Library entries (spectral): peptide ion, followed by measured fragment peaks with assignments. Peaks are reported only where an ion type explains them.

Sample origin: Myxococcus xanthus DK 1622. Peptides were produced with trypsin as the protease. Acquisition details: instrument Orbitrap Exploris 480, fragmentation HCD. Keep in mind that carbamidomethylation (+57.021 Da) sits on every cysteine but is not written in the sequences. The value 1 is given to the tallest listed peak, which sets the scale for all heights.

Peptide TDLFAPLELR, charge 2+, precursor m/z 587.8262
```
261.160 (rel. int. 0.09) <internal-LF>
288.203 (rel. int. 0.10) <y2>
302.171 (rel. int. 0.03) <a3>
312.156 (rel. int. 0.04) <b3-H2O>
314.194 (rel. int. 0.06) <y5++>
330.166 (rel. int. 0.28) <b3>
332.196 (rel. int. 0.02) <internal-LFA>
340.188 (rel. int. 0.03) <internal-PLE>
349.715 (rel. int. 0.03) <y6++>
376.188 (rel. int. 0.03) <internal-DLF>
417.245 (rel. int. 0.02) <y3>
449.242 (rel. int. 0.04) <a4>
453.268 (rel. int. 0.01) <internal-PLEL>
477.238 (rel. int. 0.06) <b4>
520.277 (rel. int. 0.04) <a5>
530.256 (rel. int. 0.02) <b5-H2O>
548.273 (rel. int. 0.03) <b5>
610.357 (rel. int. 0.04) <y5-NH3>
627.383 (rel. int. 1.00) <y5>
698.420 (rel. int. 0.74) <y6>
845.488 (rel. int. 0.76) <y7>
958.575 (rel. int. 0.17) <y8>
1073.598 (rel. int. 0.02) <y9>
```
Est. probability: 99%

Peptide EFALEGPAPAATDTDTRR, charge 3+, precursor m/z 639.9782
```
259.109 (rel. int. 0.06) <b2-H2O>
266.114 (rel. int. 0.02) <internal-EGP-H2O>
277.118 (rel. int. 0.15) <b2>
284.124 (rel. int. 0.01) <internal-EGP>
300.157 (rel. int. 0.02) <internal-LEG>
311.174 (rel. int. 0.01) <internal-APAA>
314.172 (rel. int. 0.02) <internal-ALE>
324.674 (rel. int. 0.01) <y5++>
330.145 (rel. int. 0.11) <b3-H2O>
348.155 (rel. int. 0.17) <b3>
432.269 (rel. int. 0.06) <y3>
443.229 (rel. int. 0.04) <b4-H2O>
461.237 (rel. int. 0.02) <b4>
543.273 (rel. int. 0.01) <y10-H2O++>
543.761 (rel. int. 0.03) <y10-NH3++>
552.276 (rel. int. 0.21) <y10++>
572.274 (rel. int. 0.01) <b5-H2O>
587.794 (rel. int. 0.04) <y11++>
627.315 (rel. int. 0.01) <y12-H2O++>
631.314 (rel. int. 0.03) <y5-NH3>
636.321 (rel. int. 0.33) <y12++>
648.343 (rel. int. 0.05) <y5>
655.826 (rel. int. 0.03) <y13-H2O++>
656.325 (rel. int. 0.04) <y13-NH3++>
664.831 (rel. int. 1.00) <y13++>
720.348 (rel. int. 0.19) <y14-H2O++>
729.352 (rel. int. 0.68) <y14++>
785.896 (rel. int. 0.29) <y15++>
812.415 (rel. int. 0.01) <y16-H2O++>
812.902 (rel. int. 0.01) <y16-NH3++>
821.414 (rel. int. 0.40) <y16++>
864.426 (rel. int. 0.01) <y7>
935.463 (rel. int. 0.01) <y8>
1086.517 (rel. int. 0.03) <y10-NH3>
1103.548 (rel. int. 0.03) <y10>
```
Est. probability: 90%

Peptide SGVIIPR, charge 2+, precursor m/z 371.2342
```
254.161 (rel. int. 0.01) <y2-H2O>
255.145 (rel. int. 0.11) <y2-NH3>
270.182 (rel. int. 0.01) <internal-GVI>
272.172 (rel. int. 0.25) <y2>
299.206 (rel. int. 0.02) <y5++>
324.229 (rel. int. 0.07) <internal-IIP>
368.231 (rel. int. 0.01) <y3-NH3>
385.256 (rel. int. 0.40) <y3>
498.341 (rel. int. 1.00) <y4>
597.409 (rel. int. 0.11) <y5>
654.431 (rel. int. 0.08) <y6>
```
Est. probability: 99%